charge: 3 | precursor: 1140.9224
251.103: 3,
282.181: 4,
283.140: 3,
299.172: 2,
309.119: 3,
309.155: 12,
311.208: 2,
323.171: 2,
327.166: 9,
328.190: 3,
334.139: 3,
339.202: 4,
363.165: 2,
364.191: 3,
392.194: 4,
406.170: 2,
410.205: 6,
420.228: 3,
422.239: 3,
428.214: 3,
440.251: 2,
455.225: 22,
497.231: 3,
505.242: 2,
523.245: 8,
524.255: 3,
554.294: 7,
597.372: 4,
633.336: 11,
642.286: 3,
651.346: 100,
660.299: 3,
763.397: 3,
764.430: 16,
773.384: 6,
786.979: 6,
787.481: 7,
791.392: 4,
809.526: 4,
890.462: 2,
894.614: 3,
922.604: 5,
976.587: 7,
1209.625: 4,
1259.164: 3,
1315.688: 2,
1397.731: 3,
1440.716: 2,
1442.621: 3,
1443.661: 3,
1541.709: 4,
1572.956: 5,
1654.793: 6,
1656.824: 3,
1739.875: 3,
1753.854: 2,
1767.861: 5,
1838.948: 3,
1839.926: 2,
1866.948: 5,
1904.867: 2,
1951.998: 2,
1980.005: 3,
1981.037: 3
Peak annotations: 251.103 int(SY) | 282.181 b(3) | 309.119 int(N[Ammonia-loss]GPG) | 311.208 a(4) | 327.166 int(PAGT) | 339.202 b(4) | 422.239 b(5)-H2O | 428.214 int(PAGTT) | 440.251 b(5) | 455.225 y(5) | 505.242 int(PVN[Ammonia-loss]GPG) | 554.294 y(6) | 651.346 y(7) | 763.397 a(8) | 764.430 y(8) | 773.384 b(8)-H2O | 786.979 y(15)^2 | 787.481 y(15)^2 13C | 791.392 b(8) | 976.587 y(10) | 1209.625 y(22)^2 | 1315.688 y(24)^2 | 1572.956 y(15)
Best candidate: LPAGTTSYLVNQDDEEDLRLVDLVIPVN[Ammonia-loss]GPGK
Estimated probability: 30%
Alternative assignments: none found

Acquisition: The digesting enzyme was trypsin. Note that fragmentation was by HCD.